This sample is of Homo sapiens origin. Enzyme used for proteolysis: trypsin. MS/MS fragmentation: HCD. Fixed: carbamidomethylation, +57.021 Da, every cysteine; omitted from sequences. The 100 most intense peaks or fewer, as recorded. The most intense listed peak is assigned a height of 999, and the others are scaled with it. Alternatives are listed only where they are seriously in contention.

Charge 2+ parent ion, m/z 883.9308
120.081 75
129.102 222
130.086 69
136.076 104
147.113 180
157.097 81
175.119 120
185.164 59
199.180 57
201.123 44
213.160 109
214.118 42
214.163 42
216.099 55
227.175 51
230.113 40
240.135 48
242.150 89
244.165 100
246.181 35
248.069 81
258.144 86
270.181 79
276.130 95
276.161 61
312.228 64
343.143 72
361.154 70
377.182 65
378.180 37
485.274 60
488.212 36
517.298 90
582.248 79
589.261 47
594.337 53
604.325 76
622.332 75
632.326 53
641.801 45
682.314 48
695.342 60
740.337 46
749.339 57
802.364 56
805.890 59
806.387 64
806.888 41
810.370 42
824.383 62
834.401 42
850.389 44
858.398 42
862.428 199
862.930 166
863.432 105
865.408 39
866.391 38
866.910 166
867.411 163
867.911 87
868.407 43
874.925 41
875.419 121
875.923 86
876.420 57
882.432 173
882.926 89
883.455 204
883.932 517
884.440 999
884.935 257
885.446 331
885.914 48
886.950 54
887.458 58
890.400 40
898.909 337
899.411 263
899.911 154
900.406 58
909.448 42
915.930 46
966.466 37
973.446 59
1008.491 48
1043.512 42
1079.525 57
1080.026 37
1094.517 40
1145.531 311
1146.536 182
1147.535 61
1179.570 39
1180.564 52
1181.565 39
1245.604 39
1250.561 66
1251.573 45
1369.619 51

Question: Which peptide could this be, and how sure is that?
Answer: [Carbamyl]-LIQSHPESAEDLQEK (good, 90%)

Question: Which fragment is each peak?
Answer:
147.113 y1
517.298 y4
632.326 y5
1145.531 y10
641.801 y11^2
1369.619 y12
749.339 y13^2
805.890 y14^2
157.097 b1
270.181 b2
485.274 b4
622.332 b5
1250.561 b11
130.086 y1-17
258.144 y2-18
740.337 y13-18^2
604.325 b5-18
802.364 b14-17^2
129.102 a1
594.337 a5
874.925 parent-18^2
875.419 parent-17^2
883.932 parent^2
806.387 y14^2 13C
806.888 y14^2 13C2
875.923 parent-17^2 13C
876.420 parent-17^2 13C2
884.440 parent^2 13C
884.935 parent^2 13C2
1146.536 y10 13C
1147.535 y10 13C2
1251.573 b11 13C

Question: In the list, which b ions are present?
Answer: b1, b2, b4, b5 and b11.

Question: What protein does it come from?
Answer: Spectrin alpha chain, non-erythrocytic 1 (SPTAN1, Q13813), residues 1299 to 1313.

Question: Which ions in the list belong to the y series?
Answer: y1, y4, y5, y10, y11, y12, y13 and y14.